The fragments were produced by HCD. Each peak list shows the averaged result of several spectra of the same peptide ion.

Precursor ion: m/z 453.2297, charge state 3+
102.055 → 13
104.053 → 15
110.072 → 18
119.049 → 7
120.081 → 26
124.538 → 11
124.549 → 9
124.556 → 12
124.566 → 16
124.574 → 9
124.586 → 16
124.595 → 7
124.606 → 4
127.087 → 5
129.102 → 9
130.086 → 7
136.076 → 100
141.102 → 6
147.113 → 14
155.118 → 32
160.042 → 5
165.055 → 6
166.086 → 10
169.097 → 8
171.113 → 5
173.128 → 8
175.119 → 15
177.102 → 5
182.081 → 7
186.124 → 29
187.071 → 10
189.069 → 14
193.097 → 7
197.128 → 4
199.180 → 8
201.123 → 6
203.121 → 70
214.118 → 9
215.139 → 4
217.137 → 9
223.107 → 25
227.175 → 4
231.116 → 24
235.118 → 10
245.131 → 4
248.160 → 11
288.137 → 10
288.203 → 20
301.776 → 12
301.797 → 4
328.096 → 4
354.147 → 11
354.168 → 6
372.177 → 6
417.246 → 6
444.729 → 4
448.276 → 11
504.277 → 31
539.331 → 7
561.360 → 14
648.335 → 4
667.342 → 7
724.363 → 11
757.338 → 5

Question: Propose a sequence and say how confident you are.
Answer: NVLGSYGYSEIR
Match confidence: confident, 99%
Competing matches: nothing close

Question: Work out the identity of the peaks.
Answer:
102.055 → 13 [imm E]
104.053 → 15 [none]
110.072 → 18 [none]
119.049 → 7 [none]
120.081 → 26 [none]
124.538 → 11 [none]
124.549 → 9 [none]
124.556 → 12 [none]
124.566 → 16 [none]
124.574 → 9 [none]
124.586 → 16 [none]
124.595 → 7 [none]
124.606 → 4 [none]
127.087 → 5 [none]
129.102 → 9 [none]
130.086 → 7 [none]
136.076 → 100 [imm Y]
141.102 → 6 [none]
147.113 → 14 [none]
155.118 → 32 [none]
160.042 → 5 [none]
165.055 → 6 [none]
166.086 → 10 [none]
169.097 → 8 [none]
171.113 → 5 [none]
173.128 → 8 [none]
175.119 → 15 [y1]
177.102 → 5 [none]
182.081 → 7 [none]
186.124 → 29 [a2]
187.071 → 10 [none]
189.069 → 14 [none]
193.097 → 7 [none]
197.128 → 4 [none]
199.180 → 8 [none]
201.123 → 6 [none]
203.121 → 70 [none]
214.118 → 9 [b2]
215.139 → 4 [none]
217.137 → 9 [none]
223.107 → 25 [none]
227.175 → 4 [none]
231.116 → 24 [none]
235.118 → 10 [none]
245.131 → 4 [none]
248.160 → 11 [none]
288.137 → 10 [none]
288.203 → 20 [y2]
301.776 → 12 [none]
301.797 → 4 [none]
328.096 → 4 [none]
354.147 → 11 [none]
354.168 → 6 [y6-NH3²⁺]
372.177 → 6 [none]
417.246 → 6 [y3]
444.729 → 4 [none]
448.276 → 11 [none]
504.277 → 31 [y4]
539.331 → 7 [none]
561.360 → 14 [none]
648.335 → 4 [none]
667.342 → 7 [y5]
724.363 → 11 [y6]
757.338 → 5 [none]

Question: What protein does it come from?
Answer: Histidine--tRNA ligase (hisS, P60906), residues 31 to 42.

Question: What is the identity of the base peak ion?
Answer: What appears at m/z 136.076 is imm Y, namely the immonium ion of tyrosine.

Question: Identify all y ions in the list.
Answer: y1, y2, y3, y4, y5 and y6.